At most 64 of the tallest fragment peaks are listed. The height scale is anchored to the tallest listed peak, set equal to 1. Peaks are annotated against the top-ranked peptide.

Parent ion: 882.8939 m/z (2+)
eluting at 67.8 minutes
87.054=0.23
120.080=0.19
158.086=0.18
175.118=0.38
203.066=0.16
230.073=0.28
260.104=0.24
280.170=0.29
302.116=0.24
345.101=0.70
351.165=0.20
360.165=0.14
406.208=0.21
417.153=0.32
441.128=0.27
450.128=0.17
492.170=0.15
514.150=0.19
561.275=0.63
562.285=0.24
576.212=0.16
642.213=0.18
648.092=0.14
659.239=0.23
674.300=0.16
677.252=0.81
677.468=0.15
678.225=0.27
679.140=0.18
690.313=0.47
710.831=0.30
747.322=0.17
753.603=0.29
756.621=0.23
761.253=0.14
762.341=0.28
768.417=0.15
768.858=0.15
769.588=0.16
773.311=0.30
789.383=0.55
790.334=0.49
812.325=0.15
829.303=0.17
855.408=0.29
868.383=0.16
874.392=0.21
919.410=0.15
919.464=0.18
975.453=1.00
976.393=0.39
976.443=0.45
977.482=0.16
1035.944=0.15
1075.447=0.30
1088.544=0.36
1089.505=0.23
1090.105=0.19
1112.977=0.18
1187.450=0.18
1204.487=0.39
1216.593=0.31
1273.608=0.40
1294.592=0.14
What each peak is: 175.12 (y1); 561.28 (y5); 690.31 (y6); 789.38 (y7); 975.45 (y9); 1088.54 (y10); 1216.59 (y12); 1273.61 (y13); 710.83 (y14(2+)); 230.07 (b2); 345.10 (b3); 492.17 (b4); 677.25 (b7); 790.33 (b8); 976.39 (b10); 1075.45 (b11); 1204.49 (b12); 360.17 (y3-NH3); 659.24 (b7-H2O); 773.31 (b8-NH3); 87.05 (a1); 762.34 (a8); 874.39 (precursor-NH3(2+)); 120.08 (imm F)
Match: NDDFGGALGEVEPSAMR - confident, 99%
Molecular formula: C73H113N21O28S
Theoretical neutral mass: 1763.7785 Da
Matched intensity: 54%
Bond coverage: 10 of 16
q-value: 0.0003
Order not shown by the fragments: N1-D2, G6-A7, G9-E10, P13-M16

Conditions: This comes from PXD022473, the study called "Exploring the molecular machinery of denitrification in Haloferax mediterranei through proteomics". Sample source (organism): Haloferax mediterranei ATCC 33500. Recorded for this sample: strain: R-4 (ATCC 33500); material: membrane fraction (detergent micelles); genotype: wild type; treatment: anaerobic with 50 mM nitrate (denitrifying); time: 6 days anaerobic incubation; medium: 20% salt water with 0.5% yeast extract; extract: Triton X-100 solubilised membrane proteins; method: reversed-phase peptide LC, positive ESI QTOF, Auto MS/MS. The sample was digested using trypsin. Fragmentation was done with CID.